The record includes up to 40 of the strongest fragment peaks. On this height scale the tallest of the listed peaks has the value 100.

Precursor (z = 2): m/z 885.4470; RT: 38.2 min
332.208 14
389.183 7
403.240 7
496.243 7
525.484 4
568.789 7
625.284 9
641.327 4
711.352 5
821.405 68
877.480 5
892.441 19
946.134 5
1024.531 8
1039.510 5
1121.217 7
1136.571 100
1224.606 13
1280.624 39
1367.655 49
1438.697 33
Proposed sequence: AIFASGSPFAPVEYEGK, probability 99%
Elemental formula: C83H120N18O25 | Error: +6.9 ppm | Bond coverage: 9 of 16 | Neutral mass: 1768.879 Da
Fragment ions: y4 (496.243), y5 (625.284), y7 (821.405), y8 (892.441), y9 (1039.510), y10 (1136.571), y10²⁺ (568.789), y12 (1280.624), y13 (1367.655), y14 (1438.697), b4 (403.240), int GSPF (389.183)

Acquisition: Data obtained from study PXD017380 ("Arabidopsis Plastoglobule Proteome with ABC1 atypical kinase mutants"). Derived from Arabidopsis thaliana. Sample details: strain: Col-0; time: 2.5 weeks growth; medium: soil, 16 hour photoperiod. Proteolytic enzyme: trypsin. Measured on Q Exactive.